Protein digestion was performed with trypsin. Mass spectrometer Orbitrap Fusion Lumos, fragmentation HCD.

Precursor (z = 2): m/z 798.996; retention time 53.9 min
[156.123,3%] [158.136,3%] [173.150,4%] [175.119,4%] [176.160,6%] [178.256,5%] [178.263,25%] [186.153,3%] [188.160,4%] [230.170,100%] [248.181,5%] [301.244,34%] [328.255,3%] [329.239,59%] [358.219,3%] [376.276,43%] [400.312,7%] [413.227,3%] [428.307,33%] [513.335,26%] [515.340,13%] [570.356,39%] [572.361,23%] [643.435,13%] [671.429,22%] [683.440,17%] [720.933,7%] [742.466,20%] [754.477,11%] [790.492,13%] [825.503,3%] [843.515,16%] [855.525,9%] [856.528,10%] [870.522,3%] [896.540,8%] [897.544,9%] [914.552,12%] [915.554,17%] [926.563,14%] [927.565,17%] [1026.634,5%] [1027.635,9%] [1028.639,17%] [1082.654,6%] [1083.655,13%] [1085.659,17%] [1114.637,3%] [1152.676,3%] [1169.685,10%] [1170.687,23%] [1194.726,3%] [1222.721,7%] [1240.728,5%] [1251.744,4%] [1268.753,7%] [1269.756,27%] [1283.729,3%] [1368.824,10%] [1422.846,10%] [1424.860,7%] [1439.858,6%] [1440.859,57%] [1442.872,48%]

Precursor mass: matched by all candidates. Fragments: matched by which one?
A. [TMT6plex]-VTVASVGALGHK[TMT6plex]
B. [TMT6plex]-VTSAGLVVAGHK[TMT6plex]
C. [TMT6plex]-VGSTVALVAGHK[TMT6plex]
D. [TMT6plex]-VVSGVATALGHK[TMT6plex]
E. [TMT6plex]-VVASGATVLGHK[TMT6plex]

Which one? D, [TMT6plex]-VVSGVATALGHK[TMT6plex].

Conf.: confident
Fragment assignments:
- 376.276: y1+
- 513.335: y2+
- 570.356: y3+
- 683.440: y4+
- 754.477: y5+
- 855.525: y6+
- 926.563: y7+
- 1082.654: y9+
- 1169.685: y10+
- 1268.753: y11+
- 329.239: b1+
- 428.307: b2+
- 515.340: b3+
- 572.361: b4+
- 671.429: b5+
- 742.466: b6+
- 843.515: b7+
- 914.552: b8+
- 1027.635: b9+
- 825.503: b7-H2O+
- 896.540: b8-H2O+
- 301.244: a1+
- 400.312: a2+
- 643.435: a5+
- 230.170: cleaved tag
- 856.528: y6+ isotope
- 897.544: b8-H2O+ isotope